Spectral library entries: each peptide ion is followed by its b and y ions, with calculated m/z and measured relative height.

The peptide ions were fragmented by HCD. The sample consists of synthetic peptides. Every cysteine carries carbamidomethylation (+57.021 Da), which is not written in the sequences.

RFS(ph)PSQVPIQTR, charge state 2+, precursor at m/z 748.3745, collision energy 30
175.119 9 [y1]
304.177 15 [b2]
404.225 4 [y3]
471.175 10 [b3]
614.362 24 [y5]
713.430 9 [y6]
783.319 4 [b6]
841.489 6 [y7]
882.387 15 [b7]
1025.574 100 [y9]
1092.524 3 [b9]
1192.572 4 [y10]

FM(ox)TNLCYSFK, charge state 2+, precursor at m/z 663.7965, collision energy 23
147.113 5 [y1]
294.181 6 [y2]
295.111 42 [b2]
381.213 11 [y3]
396.159 8 [b3]
510.202 3 [b4]
516.745 2 [y8^2+]
544.277 10 [y4]
590.262 17 [y9^2+]
623.286 12 [b5]
704.307 23 [y5]
783.316 2 [b6]
817.391 12 [y6]
931.434 20 [y7]
946.380 2 [b7]
1032.482 100 [y8]
1179.517 4 [y9]
1180.480 2 [b9]

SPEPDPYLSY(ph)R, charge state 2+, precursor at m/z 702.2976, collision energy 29
175.119 8 [y1]
185.092 30 [b2]
314.135 42 [b3]
418.149 3 [y2]
439.694 30 [y6^2+]
497.208 3 [y7^2+]
505.181 17 [y3]
526.214 18 [b5]
545.734 48 [y8^2+]
618.265 15 [y4]
658.782 9 [y10^2+]
781.328 8 [y5]
878.381 100 [y6]
993.408 10 [y7]
1090.460 92 [y8]
1219.503 2 [y9]

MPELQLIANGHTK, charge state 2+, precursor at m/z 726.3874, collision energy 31
147.113 9 [y1]
229.101 25 [b2]
248.160 20 [y2]
358.143 100 [b3]
385.219 13 [y3]
442.241 18 [y4]
471.227 29 [b4]
547.819 6 [y10^2+]
556.284 29 [y5]
599.286 33 [b5]
602.811 5 [b11^2+]
627.321 97 [y6]
653.335 7 [b12^2+]
660.867 78 [y12^2+]
712.370 25 [b6]
740.405 80 [y7]
825.454 8 [b7]
853.489 99 [y8]
896.491 2 [b8]
981.548 69 [y9]
1067.555 5 [b10]
1094.632 55 [y10]
1204.614 2 [b11]
1223.674 41 [y11]
1305.662 2 [b12]
1320.727 20 [y12]

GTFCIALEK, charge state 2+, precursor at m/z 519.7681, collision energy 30
147.113 25 [y1]
159.076 24 [b2]
276.155 17 [y2]
367.199 7 [y6^2+]
389.239 24 [y3]
440.733 44 [y7^2+]
460.277 50 [y4]
573.361 70 [y5]
733.391 100 [y6]
880.460 63 [y7]

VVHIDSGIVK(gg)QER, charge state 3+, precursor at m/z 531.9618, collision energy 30
175.119 15 [y1]
199.144 5 [b2]
304.162 17 [y2]
336.203 29 [b3]
337.683 17 [y4^2+]
354.687 2 [b7^2+]
387.217 40 [y5^2+]
411.229 1 [b8^2+]
432.220 57 [y3]
443.759 4 [y6^2+]
449.287 10 [b4]
515.786 4 [y8^2+]
564.314 10 [b5]
581.833 1 [b10^2+]
629.841 4 [y10^2+]
651.346 5 [b6]
674.358 100 [y4]
698.371 30 [y11^2+]
708.367 62 [b7]
710.383 5 [b12^2+]
747.905 3 [y12^2+]
773.426 58 [y5]
821.452 50 [b8]
886.510 3 [y6]
920.520 12 [b9]
943.532 2 [y7]
1030.564 2 [y8]
1145.591 8 [y9]
1258.675 2 [y10]

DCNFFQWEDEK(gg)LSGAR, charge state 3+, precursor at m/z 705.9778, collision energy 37
175.119 25 [y1]
246.156 5 [y2]
276.065 75 [b2]
303.178 33 [y3]
373.219 4 [y6^2+]
390.108 31 [b3]
390.210 100 [y4]
503.294 98 [y5]
537.176 19 [b4]
652.815 3 [y10^2+]
684.245 3 [b5]
745.432 42 [y6]
790.379 2 [y12^2+]
874.474 47 [y7]
989.501 78 [y8]
1118.544 70 [y9]
1304.623 76 [y10]
1432.682 14 [y11]
1579.750 4 [y12]

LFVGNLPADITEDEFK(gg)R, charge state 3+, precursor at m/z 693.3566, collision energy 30
175.119 12 [y1]
261.160 66 [b2]
360.228 6 [b3]
417.257 10 [y2]
469.222 2 [y6^2+]
519.746 5 [y7^2+]
531.293 8 [b5]
564.325 18 [y3]
633.802 1 [y9^2+]
644.377 12 [b6]
669.320 3 [y10^2+]
693.368 38 [y4]
717.847 100 [y11^2+]
774.389 18 [y12^2+]
808.395 38 [y5]
859.921 12 [y14^2+]
909.455 16 [y15^2+]
927.493 11 [b9]
937.437 30 [y6]
982.989 2 [y16^2+]
1038.485 52 [y7]
1151.569 10 [y8]
1266.596 11 [y9]
1337.633 5 [y10]
1434.686 36 [y11]

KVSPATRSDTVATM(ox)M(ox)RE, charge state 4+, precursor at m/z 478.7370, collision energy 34
148.060 13 [y1]
226.102 1 [y3^2+]
228.171 13 [b2]
299.620 9 [y4^2+]
304.162 11 [y2]
315.203 8 [b3]
348.521 3 [b10^3+]
350.144 21 [y5^2+]
385.662 4 [y6^2+]
412.255 3 [b4]
451.197 35 [y3]
471.754 41 [b9^2+]
522.278 100 [b10^2+]
571.812 51 [b11^2+]
598.232 35 [y4]
607.330 17 [b12^2+]
699.280 33 [y5]
715.324 10 [y12^2+]
731.372 2 [b14^2+]
770.317 18 [y6]
799.369 2 [y14^2+]
942.500 2 [b9]
1043.548 4 [b10]